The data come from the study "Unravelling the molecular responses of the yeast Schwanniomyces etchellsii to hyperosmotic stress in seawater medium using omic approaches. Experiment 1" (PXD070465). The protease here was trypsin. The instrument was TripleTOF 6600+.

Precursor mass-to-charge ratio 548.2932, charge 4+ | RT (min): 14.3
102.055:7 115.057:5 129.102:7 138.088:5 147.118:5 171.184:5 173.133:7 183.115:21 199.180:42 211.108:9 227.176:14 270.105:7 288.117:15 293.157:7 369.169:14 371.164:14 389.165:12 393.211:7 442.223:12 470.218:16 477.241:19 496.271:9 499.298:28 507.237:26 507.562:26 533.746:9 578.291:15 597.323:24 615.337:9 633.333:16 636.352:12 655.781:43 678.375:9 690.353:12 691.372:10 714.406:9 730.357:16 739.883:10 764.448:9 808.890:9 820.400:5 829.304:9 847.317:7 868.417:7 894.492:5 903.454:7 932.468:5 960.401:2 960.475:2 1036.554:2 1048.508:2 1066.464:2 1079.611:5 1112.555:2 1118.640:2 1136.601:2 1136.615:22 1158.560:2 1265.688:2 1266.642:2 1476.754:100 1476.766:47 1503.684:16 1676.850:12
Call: LLTGETVPNEGSVEKHPNLR
Match confidence: 0.99
Competing matches: none
Mods: none
Formula: C94H156N28O32
Theoretical neutral mass: 2189.1440 Da
Precursor mass error: -0.2 ppm
Cleavages seen: 12 of 19
Observed mass: 2189.144 Da
Peak identities:
102.055 7 immonium E
115.057 5 ?
129.102 7 ?
138.088 5 ?
147.118 5 ?
171.184 5 ?
173.133 7 ?
183.115 21 ?
199.180 42 a2
211.108 9 ?
227.176 14 b2
270.105 7 ?
288.117 15 TGE internal
293.157 7 ?
369.169 14 ?
371.164 14 ?
389.165 12 TGET internal
393.211 7 ?
442.223 12 ?
470.218 16 ?
477.241 19 ?
496.271 9 b5-18
499.298 28 y4
507.237 26 ?
507.562 26 ?
533.746 9 ?
578.291 15 ?
597.323 24 b6-18
615.337 9 b6
633.333 16 y11(2+)
636.352 12 y5
655.781 43 ?
678.375 9 ?
690.353 12 y12(2+)
691.372 10 ?
714.406 9 b7
730.357 16 y13-17(2+)
739.883 10 ?
764.448 9 y6
808.890 9 ?
820.400 5 ?
829.304 9 ?
847.317 7 ?
868.417 7 ?
894.492 5 ?
903.454 7 y16(2+)
932.468 5 ?
960.401 2 ?
960.475 2 ?
1036.554 2 ?
1048.508 2 ?
1066.464 2 ?
1079.611 5 y9
1112.555 2 ?
1118.640 2 ?
1136.601 2 ?
1136.615 22 y10
1158.560 2 ?
1265.688 2 ?
1266.642 2 ?
1476.754 100 y13
1476.766 47 ?
1503.684 16 ?
1676.850 12 y15